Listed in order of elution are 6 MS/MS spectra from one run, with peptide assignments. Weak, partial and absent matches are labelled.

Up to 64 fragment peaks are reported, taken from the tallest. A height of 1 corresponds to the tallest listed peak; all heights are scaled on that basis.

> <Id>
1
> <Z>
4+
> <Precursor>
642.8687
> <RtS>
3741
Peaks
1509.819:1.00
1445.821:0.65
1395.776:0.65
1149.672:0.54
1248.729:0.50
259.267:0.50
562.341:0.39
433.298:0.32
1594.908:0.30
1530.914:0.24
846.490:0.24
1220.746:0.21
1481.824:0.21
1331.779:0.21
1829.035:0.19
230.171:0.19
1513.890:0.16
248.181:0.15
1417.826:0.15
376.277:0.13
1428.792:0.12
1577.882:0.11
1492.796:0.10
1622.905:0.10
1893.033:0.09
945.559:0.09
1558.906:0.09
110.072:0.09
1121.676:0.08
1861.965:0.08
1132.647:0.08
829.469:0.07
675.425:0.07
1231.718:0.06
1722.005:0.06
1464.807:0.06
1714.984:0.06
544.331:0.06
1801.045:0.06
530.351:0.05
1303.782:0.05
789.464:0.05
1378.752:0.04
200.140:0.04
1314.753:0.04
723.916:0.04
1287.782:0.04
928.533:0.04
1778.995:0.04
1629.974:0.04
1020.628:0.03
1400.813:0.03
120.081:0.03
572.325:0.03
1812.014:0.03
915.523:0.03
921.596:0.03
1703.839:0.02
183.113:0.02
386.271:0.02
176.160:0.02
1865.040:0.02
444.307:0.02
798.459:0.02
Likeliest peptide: (tmt)-RPRPNVAEVM(ox)NIVGNIEGK(tmt) picked at isotope +1 (99%)
Intensity explained: 75%
Bond coverage: 13 of 18
Organism: Bacillus subtilis
Precursor neutral mass: 2567.446 Da (M+1 peak)
Fragment annotation:
* 230.17 = intact tag
* 376.28 = y(1)
* 386.27 = b(1)
* 433.30 = y(2)
* 544.33 = y(3)-H2O
* 562.34 = y(3)
* 675.43 = y(4)
* 789.46 = y(5)
* 829.47 = y(6)-NH3
* 846.49 = y(6)
* 928.53 = y(7)-NH3
* 945.56 = y(7)
* 1020.63 = b(7)
* 1121.68 = a(8)
* 1132.65 = b(8)-NH3
* 1149.67 = b(8)
* 1220.75 = a(9)
* 1231.72 = b(9)-NH3
* 1248.73 = b(9)
* 1331.78 = b(10)-CH4SO
* 1378.75 = b(10)-NH3
* 1395.78 = b(10)
* 1445.82 = b(11)-CH4SO
* 1481.82 = a(11)
* 1492.80 = b(11)-NH3
* 1509.82 = b(11)
* 1558.91 = b(12)-CH4SO
* 1594.91 = a(12)
* 1622.91 = b(12)
* 1714.98 = b(14)-CH4SO
* 1779.00 = b(14)
* 1829.04 = b(15)-CH4SO
* 1865.04 = a(15)
* 1893.03 = b(15)

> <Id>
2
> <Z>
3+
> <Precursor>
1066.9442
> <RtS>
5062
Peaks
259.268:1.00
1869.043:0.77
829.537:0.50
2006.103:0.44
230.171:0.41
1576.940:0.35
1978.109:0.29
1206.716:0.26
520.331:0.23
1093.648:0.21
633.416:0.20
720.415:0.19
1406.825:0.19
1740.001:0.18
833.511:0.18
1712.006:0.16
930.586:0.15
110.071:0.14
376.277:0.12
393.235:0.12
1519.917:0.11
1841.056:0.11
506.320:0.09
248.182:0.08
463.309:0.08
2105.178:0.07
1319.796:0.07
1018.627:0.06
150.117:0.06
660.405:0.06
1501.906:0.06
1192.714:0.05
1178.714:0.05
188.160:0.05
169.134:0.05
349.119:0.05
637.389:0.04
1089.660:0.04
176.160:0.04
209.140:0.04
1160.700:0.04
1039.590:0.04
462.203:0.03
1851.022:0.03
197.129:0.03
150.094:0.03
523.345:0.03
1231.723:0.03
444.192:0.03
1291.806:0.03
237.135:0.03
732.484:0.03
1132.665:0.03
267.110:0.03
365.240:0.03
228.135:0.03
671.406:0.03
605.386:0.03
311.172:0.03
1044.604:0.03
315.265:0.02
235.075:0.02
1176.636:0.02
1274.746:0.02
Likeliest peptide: (tmt)-YIVDK(tmt)EISLGYEHVYTPVLGSK(tmt) picked at isotope +1 (99%)
Intensity explained: 75%
Bond coverage: 20 of 21
Organism: Bacillus subtilis
Precursor neutral mass: 3197.811 Da (M+1 peak)
Fragment annotation:
* 110.07 = imm H
* 169.13 = PV-CO internal
* 197.13 = PV internal
* 209.14 = HV-CO internal
* 230.17 = intact tag
* 237.14 = HV internal
* 267.11 = EH internal
* 365.24 = a(1)
* 376.28 = y(1)
* 393.24 = b(1)
* 463.31 = y(2)
* 506.32 = b(2)
* 520.33 = y(3)
* 605.39 = b(3)
* 633.42 = y(4)
* 660.41 = b(7)^2+
* 720.42 = b(4)
* 732.48 = y(5)
* 829.54 = y(6)
* 930.59 = y(7)
* 1093.65 = y(8)
* 1176.64 = b(16)-NH3^2+
* 1178.71 = a(6)
* 1192.71 = y(9)
* 1206.72 = b(6)
* 1291.81 = a(7)
* 1319.80 = b(7)
* 1406.83 = b(8)
* 1501.91 = b(9)-H2O
* 1519.92 = b(9)
* 1576.94 = b(10)
* 1712.01 = a(11)
* 1740.00 = b(11)
* 1841.06 = a(12)
* 1851.02 = b(12)-H2O
* 1869.04 = b(12)
* 1978.11 = a(13)
* 2006.10 = b(13)
* 2105.18 = b(14)

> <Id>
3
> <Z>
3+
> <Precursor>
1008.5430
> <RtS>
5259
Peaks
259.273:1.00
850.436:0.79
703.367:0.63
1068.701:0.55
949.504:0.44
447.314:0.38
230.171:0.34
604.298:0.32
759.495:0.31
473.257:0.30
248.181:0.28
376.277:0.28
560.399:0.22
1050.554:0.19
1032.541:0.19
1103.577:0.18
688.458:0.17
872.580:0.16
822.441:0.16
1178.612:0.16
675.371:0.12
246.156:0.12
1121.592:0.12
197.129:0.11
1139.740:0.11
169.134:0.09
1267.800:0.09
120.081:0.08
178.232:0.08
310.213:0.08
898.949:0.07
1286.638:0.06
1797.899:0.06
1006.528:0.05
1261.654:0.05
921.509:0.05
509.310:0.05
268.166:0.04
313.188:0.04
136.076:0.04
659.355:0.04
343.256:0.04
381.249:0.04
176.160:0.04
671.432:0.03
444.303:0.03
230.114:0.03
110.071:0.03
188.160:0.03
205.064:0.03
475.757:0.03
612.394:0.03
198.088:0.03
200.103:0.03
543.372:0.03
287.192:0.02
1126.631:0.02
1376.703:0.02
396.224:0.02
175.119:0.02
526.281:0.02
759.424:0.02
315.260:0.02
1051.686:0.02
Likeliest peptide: (tmt)-GADMVFVTAGM(ox)GGGTGTGAAPVIAQIAK(tmt) picked at isotope +1 (99%)
Intensity explained: 76%
Bond coverage: 18 of 27
Organism: Bacillus subtilis
Precursor neutral mass: 3022.607 Da (M+1 peak)
Fragment annotation:
* 120.08 = imm F
* 169.13 = PV-CO internal
* 197.13 = PV internal
* 200.10 = AQ internal
* 205.06 = GM(ox) internal
* 230.11 = TAG internal
* 230.17 = intact tag
* 268.17 = APV internal
* 287.19 = b(1)
* 310.21 = PVI internal
* 313.19 = IAQ internal
* 376.28 = y(1)
* 381.25 = APVI internal
* 447.31 = y(2)
* 473.26 = b(3)
* 509.31 = PVIAQ internal
* 543.37 = y(3)-NH3
* 560.40 = y(3)
* 604.30 = b(4)
* 671.43 = y(4)-NH3
* 675.37 = a(5)
* 688.46 = y(4)
* 703.37 = b(5)
* 759.50 = y(5)
* 822.44 = a(6)
* 850.44 = b(6)
* 872.58 = y(6)
* 921.51 = a(7)
* 949.50 = b(7)
* 1032.54 = b(8)-H2O
* 1050.55 = b(8)
* 1068.70 = y(8)
* 1103.58 = b(9)-H2O
* 1121.59 = b(9)
* 1139.74 = y(9)
* 1178.61 = b(10)
* 1261.65 = b(11)-CH4SO
* 1267.80 = y(11)

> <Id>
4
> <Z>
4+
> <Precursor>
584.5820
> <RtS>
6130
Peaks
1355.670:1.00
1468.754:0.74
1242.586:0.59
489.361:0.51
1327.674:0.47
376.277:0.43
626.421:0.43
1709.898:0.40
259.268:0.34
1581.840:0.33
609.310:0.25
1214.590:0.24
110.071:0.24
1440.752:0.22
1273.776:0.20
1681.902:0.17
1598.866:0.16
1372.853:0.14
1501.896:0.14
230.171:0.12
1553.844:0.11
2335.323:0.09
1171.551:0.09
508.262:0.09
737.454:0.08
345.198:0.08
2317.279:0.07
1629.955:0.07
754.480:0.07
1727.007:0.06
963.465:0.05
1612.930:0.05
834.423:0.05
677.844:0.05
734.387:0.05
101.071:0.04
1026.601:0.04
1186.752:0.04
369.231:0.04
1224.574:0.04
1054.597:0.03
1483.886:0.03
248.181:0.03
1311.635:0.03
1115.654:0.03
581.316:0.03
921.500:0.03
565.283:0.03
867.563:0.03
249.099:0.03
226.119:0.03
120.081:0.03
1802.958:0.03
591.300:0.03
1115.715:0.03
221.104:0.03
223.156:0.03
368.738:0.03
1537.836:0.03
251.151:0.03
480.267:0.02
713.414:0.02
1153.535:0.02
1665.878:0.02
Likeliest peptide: unassigned
Precursor neutral mass: 2334.299 Da

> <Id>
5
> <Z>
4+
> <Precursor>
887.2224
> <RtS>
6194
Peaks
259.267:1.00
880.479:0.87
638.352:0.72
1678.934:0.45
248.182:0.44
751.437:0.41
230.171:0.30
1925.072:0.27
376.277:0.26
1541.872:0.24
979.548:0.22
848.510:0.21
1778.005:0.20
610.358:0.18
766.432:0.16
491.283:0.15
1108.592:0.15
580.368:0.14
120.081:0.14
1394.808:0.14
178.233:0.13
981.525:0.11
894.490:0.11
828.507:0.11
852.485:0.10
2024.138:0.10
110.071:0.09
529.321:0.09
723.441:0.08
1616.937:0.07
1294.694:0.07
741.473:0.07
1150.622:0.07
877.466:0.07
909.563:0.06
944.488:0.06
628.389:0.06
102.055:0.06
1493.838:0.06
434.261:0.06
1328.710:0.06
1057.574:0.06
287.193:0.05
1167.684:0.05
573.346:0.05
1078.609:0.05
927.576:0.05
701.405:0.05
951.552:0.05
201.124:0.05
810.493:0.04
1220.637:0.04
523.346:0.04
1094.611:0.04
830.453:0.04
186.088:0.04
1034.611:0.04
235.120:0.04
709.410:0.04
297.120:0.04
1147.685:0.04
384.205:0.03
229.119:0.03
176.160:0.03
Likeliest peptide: (tmt)-ETIQENLSNSLM(ox)LVTALNPHIGYENAAK(tmt) picked at isotope +1 (55%); or (tmt)-ETIQENLSN(deam)SLM(ox)LVTALNPHIGYENAAK(tmt) (20%); or (tmt)-ETIQENLSNSLM(ox)LVTALN(deam)PHIGYENAAK(tmt) (15%)
Organism: Bacillus subtilis
Precursor neutral mass: 3544.860 Da (M+1 peak)
Fragment annotation, assuming the first:
* 102.06 = imm E
* 110.07 = imm H
* 230.17 = intact tag
* 376.28 = y(1)
* 573.35 = b(3)
* 701.41 = b(4)
* 830.45 = b(5)
* 944.49 = b(6)
* 981.53 = y(7)
* 1057.57 = b(7)
* 1094.61 = y(8)
* 1328.71 = y(10)

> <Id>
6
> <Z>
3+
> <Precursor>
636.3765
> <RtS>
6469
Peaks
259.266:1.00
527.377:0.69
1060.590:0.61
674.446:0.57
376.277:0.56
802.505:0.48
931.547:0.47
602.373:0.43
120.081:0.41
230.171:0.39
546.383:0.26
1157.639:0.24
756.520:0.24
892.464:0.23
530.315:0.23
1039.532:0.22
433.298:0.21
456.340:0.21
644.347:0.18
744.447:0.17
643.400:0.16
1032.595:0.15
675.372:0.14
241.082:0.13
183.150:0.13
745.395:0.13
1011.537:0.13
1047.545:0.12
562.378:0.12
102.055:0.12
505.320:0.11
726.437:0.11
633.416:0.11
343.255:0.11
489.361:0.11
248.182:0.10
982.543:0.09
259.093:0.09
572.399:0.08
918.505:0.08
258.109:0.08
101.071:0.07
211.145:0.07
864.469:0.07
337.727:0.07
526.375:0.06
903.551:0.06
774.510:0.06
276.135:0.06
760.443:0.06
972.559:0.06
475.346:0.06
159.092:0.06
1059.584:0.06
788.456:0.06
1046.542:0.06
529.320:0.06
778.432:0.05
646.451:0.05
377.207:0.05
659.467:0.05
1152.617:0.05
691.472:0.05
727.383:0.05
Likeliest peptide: (tmt)-M(ox)ALNIEEIIASVK(tmt) picked at isotope +2 (90%)
Intensity explained: 16%
Bond coverage: 8 of 12
Organism: Bacillus subtilis
Precursor neutral mass: 1906.108 Da (M+2 peak)
Fragment annotation:
* 102.06 = imm E
* 230.17 = intact tag
* 376.28 = y(1)
* 377.21 = b(1)
* 475.35 = y(2)
* 562.38 = y(3)
* 633.42 = y(4)
* 675.37 = b(4)
* 788.46 = b(5)
* 982.54 = b(7)-CH4SO
* 1046.54 = b(7)
* 1047.55 = b(7) M+1

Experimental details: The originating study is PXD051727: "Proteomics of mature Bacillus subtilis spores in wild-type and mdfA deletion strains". Material from Bacillus subtilis PY79 was analysed. Proteins were digested with trypsin. Instrument used: Orbitrap Fusion.